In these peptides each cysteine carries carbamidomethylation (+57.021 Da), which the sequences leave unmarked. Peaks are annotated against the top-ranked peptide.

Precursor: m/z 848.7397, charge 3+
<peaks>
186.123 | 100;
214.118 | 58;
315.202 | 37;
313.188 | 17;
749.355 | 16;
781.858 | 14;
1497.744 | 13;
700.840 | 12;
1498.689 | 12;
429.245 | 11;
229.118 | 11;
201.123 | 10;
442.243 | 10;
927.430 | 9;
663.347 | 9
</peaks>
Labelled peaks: 315.202 y_3 +PAK | 429.245 y_4 +N | 663.347 y_6 +SF | 214.118 b_2 +NV | 313.188 b_3 +V | 201.123 y_2-NH3 | 700.840 b_13-NH3 2+ | 186.123 a_2 | 229.118 int. VE
Proposed sequence: NVVEWGIANPHEAVM(ox)M(ox)ASFNPAK, probability 60%

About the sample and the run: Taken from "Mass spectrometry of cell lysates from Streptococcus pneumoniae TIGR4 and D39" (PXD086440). Species listed for the study: Streptococcus pneumoniae TIGR4 and Streptococcus pneumoniae D39. Sample conditions: strain: D39; genotype: wild type; material: cell lysate; extract: size-exclusion fractions 4-5, >10 kDa, SDS-PAGE band. Digestion was done with trypsin. The instrument was Q Exactive HF.